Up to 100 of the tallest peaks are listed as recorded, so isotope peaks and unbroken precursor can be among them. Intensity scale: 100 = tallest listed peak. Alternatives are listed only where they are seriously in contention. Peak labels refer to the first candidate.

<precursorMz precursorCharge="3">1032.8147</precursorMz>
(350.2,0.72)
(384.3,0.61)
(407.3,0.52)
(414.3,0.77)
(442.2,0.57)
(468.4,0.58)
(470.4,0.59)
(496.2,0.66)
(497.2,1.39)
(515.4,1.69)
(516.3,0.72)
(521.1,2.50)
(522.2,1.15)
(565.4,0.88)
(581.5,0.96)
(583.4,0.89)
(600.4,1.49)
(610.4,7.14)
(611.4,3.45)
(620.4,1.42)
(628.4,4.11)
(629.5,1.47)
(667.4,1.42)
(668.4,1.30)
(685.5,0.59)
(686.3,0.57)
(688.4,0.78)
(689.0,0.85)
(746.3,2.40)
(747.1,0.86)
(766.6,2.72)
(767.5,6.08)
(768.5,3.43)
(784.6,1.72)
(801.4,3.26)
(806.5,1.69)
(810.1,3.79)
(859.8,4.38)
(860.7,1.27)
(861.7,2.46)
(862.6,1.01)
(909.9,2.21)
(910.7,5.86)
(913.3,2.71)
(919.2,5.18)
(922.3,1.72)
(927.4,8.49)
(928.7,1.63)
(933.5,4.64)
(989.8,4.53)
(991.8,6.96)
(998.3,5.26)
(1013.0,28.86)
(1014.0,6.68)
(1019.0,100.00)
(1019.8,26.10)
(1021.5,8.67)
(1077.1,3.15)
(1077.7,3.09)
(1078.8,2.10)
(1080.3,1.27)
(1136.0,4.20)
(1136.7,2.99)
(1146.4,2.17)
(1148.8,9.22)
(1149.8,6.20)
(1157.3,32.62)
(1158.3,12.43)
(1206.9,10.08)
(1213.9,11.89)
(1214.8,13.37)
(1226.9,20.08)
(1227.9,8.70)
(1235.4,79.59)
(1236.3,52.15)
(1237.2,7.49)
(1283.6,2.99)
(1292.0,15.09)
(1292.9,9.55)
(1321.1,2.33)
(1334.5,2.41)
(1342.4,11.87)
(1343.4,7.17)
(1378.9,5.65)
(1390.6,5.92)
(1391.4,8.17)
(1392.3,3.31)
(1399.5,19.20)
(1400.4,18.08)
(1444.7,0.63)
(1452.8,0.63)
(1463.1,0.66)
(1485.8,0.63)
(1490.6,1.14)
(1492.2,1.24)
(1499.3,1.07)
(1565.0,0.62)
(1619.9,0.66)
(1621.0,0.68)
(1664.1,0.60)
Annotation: 1235.4 (y20++), 1157.3 (y18++), 1399.5 (y23++), 1292.0 (y21++), 1342.4 (y22++), 1206.9 (y19++), 1148.8 (y18-NH3++), 927.4 (b8-NH3+ or y23-H2O+++), 610.4 (b5-H2O+), 991.8 (y16++), 767.5 (b7-NH3+), 628.4 (b5+), 810.1 (y13++), 768.5 (b7-NH3+ isotope), 1077.1 (y17++), 521.1 (y4+), 909.9 (y15++), 1146.4 (b19++), 629.5 (b5+ isotope), 522.2 (y4+ isotope)
Suggested sequence: LWNTLGVC(+57.02)K(+43.01)YTVQDESHSEWVSC(+57.02)VR
Confidence: strong, 85%
Mods: carbamidomethylation on C8, carbamylation on K9 and carbamidomethylation on C23
Elemental formula: C134H202N38O43S2
Intensity explained: 33%
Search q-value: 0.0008
Source protein: Small ribosomal subunit protein RACK1 (RACK1, P63244)
Neutral mass: 3095.422 Da

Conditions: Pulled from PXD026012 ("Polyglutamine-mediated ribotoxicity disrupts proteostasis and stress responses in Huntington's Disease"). The study's record names Homo sapiens and Mus musculus. The sample: method: CID, ion trap MS/MS peak list (MaxQuant). Protein digestion was performed with trypsin. Low-resolution MS/MS; allow 0.5 m/z on fragment masses.